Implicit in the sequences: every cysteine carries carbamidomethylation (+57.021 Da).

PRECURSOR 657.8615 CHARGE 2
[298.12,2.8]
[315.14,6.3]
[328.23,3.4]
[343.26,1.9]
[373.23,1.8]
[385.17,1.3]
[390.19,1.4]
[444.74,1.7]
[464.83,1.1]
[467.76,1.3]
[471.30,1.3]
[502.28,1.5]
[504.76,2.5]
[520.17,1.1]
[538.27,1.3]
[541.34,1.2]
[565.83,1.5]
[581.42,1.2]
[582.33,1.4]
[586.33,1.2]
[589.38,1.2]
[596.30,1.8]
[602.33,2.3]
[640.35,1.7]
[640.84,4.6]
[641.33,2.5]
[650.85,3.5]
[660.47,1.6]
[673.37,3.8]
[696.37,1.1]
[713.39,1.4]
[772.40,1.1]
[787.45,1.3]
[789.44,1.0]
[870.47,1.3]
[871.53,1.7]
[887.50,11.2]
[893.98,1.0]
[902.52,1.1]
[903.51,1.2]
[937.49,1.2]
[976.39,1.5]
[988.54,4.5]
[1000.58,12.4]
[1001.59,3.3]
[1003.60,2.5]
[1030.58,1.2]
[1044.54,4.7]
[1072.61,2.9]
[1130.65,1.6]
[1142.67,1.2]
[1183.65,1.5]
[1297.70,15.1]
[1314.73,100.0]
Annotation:
602.33  y5
673.37  y6 +A
887.50  y7 +K[+86.0368]
1000.58  y8 +L
315.14  b2 +WQ
713.39  b5 +LK[+86.0368]A
870.47  y7-NH3
298.12  b2-NH3
696.37  b5-NH3
1314.73  precursor
Match: WQLK[+86.0368]ANEALR
Confidence: uncertain, 40%
Observed mass: 1313.708 Da

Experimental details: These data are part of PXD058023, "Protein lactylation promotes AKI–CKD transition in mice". Sampled organism(s): Mus musculus. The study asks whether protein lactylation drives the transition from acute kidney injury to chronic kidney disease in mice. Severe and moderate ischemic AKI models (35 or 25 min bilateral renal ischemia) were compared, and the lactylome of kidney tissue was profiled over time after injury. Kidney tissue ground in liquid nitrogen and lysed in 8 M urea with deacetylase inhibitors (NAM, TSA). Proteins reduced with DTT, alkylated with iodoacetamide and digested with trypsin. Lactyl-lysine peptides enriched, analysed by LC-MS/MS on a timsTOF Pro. The proteins were cleaved with trypsin. Source instrument: timsTOF Pro. These are deconvoluted peaks, so an ion of higher charge, the precursor included, can appear at its 1+ m/z.